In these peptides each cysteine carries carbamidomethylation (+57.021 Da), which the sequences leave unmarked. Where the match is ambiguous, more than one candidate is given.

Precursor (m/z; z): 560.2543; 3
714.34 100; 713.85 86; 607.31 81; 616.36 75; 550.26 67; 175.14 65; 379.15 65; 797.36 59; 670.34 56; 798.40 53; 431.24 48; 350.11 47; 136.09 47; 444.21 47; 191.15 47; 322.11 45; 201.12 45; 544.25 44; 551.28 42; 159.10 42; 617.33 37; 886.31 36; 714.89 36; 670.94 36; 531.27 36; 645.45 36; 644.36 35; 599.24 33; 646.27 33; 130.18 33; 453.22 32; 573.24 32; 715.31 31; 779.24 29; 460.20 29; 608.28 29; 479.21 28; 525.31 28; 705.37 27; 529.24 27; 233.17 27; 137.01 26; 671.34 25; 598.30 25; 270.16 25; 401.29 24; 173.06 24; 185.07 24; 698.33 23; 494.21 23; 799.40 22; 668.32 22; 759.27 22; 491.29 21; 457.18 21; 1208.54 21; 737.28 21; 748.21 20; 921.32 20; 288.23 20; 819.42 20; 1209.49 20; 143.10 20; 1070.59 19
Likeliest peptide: SGHSDDFASMAEVIGR (firm)
PTMs: none
Monoisotopic mass: 1677.7417 Da
Share of listed intensity explained: 14%
Bonds covered: 9 of 15
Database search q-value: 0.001
Protein match: UvrABC system protein C (uvrC, Q10Z79)
Protein positions: 453-468
Measured neutral mass: 1677.741 Da
Explained peaks:
175.14 y1
173.06 y3++
444.21 y4
573.24 y5
644.36 y6
598.30 y11++
531.27 y15+++
185.07 b4++
599.24 b6

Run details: The origin of the sample is Trichodesmium erythraeum IMS101. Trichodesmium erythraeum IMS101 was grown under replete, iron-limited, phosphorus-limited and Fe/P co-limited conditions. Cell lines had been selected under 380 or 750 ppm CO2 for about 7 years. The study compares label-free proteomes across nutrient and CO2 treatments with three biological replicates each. Sample details: strain: IMS101. Enzymatic digestion was performed using trypsin. Mass spectrometer used: Orbitrap Fusion. Fragment m/z values are accurate only to about 0.5.